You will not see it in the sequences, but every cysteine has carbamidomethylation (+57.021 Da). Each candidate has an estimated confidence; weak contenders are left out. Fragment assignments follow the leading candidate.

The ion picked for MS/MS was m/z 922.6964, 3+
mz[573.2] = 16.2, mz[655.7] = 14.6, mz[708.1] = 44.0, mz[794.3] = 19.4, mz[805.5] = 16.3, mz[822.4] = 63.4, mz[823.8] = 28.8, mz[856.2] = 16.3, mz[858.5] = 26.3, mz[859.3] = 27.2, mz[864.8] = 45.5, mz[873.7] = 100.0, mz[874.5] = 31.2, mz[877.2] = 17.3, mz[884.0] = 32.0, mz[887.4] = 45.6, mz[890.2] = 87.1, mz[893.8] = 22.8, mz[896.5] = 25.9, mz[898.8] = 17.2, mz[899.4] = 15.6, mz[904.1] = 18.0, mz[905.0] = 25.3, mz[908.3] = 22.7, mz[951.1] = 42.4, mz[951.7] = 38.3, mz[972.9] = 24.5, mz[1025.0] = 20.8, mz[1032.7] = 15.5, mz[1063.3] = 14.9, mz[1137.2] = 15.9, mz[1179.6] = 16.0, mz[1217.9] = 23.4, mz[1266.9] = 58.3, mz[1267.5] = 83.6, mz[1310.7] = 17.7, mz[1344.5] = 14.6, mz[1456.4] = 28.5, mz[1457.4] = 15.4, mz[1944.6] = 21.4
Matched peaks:
| m/z | ion |
|---|---|
| 708.1 | y6 |
| 822.4 | y7 |
| 951.1 | y8 |
| 1179.6 | y10 |
| 655.7 | y11^2+ |
| 1032.7 | y17^2+ |
| 573.2 | b5 |
| 1456.4 | b12 |
| 794.3 | b13^2+ |
| 858.5 | b14^2+ |
| 908.3 | b15^2+ |
| 1944.6 | b16 |
| 972.9 | b16^2+ |
| 1266.9 | b21^2+ |
| 899.4 | b15-18^2+ |
| 1310.7 | b22^2+ or y11 |
| 890.2 | prec-98^3+ |
| 1457.4 | b12 isotope |
Assignment: ETENVES[Phospho]EDDDIMEVENPMM[Oxidation]VSK
Match confidence: low
Lower-ranked matches: ETENVES[Phospho]EDDDIMEVENPM[Oxidation]MVSK (low)
Same sequence; the site is what is uncertain.
Observed mass: 2765.067 Da

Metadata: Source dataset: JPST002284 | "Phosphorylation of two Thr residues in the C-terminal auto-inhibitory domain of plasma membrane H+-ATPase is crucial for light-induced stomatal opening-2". The sample analysed here came from Arabidopsis thaliana. The sample: material: guard cell protoplasts; extract: phosphopeptide enrichment (HAMMOC titania). Digested with trypsin. Mass spectrometer used: LTQ Orbitrap. The fragment scans are low resolution (about ±0.5 m/z).